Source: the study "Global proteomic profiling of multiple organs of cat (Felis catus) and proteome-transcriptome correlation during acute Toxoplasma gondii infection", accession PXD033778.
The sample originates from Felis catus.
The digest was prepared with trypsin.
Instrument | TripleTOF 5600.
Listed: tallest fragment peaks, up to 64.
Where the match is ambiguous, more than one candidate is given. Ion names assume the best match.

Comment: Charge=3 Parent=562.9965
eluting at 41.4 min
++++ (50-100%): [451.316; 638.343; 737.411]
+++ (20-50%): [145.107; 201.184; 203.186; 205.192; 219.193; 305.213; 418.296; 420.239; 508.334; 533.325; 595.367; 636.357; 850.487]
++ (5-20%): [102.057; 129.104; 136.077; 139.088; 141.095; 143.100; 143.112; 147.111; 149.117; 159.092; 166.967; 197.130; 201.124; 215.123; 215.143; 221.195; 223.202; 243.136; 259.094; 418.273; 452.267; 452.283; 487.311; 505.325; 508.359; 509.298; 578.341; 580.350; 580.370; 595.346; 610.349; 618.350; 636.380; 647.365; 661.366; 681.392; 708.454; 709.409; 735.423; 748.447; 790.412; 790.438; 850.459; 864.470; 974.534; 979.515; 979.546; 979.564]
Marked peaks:
451.316  y1 +K[iTRAQ8plex]
508.334  y2 +G
595.367  y3 +S
708.454  y4 +I
618.350  y9++
452.283  b1 +[iTRAQ8plex]-F
509.298  b2 +G
638.343  b3 +E
737.411  b4 +V
850.487  b5 +L
979.546  b6 +E
578.341  y3-NH3
610.349  a3
305.213  tag ion
Matches:
- [iTRAQ8plex]-FGEVLEISGK[iTRAQ8plex]: 0.99
Calculated mass: 1685.9813 Da | Error: -8.1 ppm | Share of listed intensity explained: 41% | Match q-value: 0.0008 | Species: Felis catus | Observed mass: 1685.968 Da